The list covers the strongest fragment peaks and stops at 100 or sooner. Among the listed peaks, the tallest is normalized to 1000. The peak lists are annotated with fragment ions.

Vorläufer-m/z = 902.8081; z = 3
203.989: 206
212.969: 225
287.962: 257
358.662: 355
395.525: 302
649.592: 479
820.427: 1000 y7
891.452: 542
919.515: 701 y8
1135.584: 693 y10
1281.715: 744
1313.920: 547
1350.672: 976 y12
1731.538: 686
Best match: VFKAEAENIQILSQESVFNGIVDR - 60%
Neutral mass: 2705.402 Da

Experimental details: Source species: Candida albicans. Recorded for this sample: strain: T0; genotype: wild type; material: cells; medium: YPD; time: exponential phase (OD 1.0-1.5). Digest: trypsin. Note that the instrument was Q Exactive.